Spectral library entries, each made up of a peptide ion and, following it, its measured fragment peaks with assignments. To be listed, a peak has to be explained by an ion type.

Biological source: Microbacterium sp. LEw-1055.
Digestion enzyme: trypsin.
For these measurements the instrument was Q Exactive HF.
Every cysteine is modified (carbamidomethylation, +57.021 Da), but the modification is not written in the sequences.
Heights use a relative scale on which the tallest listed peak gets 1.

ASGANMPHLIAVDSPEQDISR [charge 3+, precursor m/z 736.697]
{159.076, 0.23} [b2]
{175.119, 0.61} [y1]
{198.087, 0.76} [b3-18]
{216.099, 0.14} [b3]
{235.119, 1.00} [int(PH)]
{262.151, 0.16} [y2]
{348.204, 0.17} [int(PHL)]
{375.234, 0.69} [y3]
{490.261, 0.15} [y4]
{532.323, 0.13} [int(PHLIA)]
{618.322, 0.56} [y5]
{747.366, 0.22} [y6]
{844.412, 0.67} [y7]
{931.441, 0.72} [y8]
{1046.479, 0.40} [y9]
{1145.534, 0.14} [y10]
{1216.578, 0.23} [y11]
Match probability: 99%

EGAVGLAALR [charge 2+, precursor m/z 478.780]
{72.081, 1.00} [imm(V)]
{84.045, 0.05} [imm(E-18)]
{86.097, 0.61} [imm(L/I)]
{102.056, 0.06} [a1]
{143.118, 0.38} [int(AV-28)]
{169.062, 0.08} [b2-18]
{171.113, 0.14} [int(AV)]
{175.120, 0.40} [y1]
{187.071, 0.23} [b2]
{240.097, 0.06} [b3-18]
{258.109, 0.14} [b3]
{339.168, 0.05} [b4-18]
{396.188, 0.04} [b5-18]
{430.278, 0.21} [y4]
{543.358, 0.06} [y5]
{600.381, 0.42} [y6]
{699.453, 0.08} [y7]
Match probability: 99%

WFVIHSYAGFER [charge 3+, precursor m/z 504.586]
{110.072, 1.00} [imm(H)]
{120.081, 0.39} [imm(F)]
{136.076, 0.19} [imm(Y)]
{159.092, 0.69} [imm(W)]
{175.118, 0.27} [y1]
{225.097, 0.07} [int(HS)]
{251.150, 0.21} [int(IH)]
{306.160, 0.07} [a2]
{508.252, 0.10} [y4]
{579.290, 0.16} [y5]
{742.345, 0.10} [y6]
{829.379, 0.44} [y7]
{966.434, 0.11} [y8]
Match probability: 99%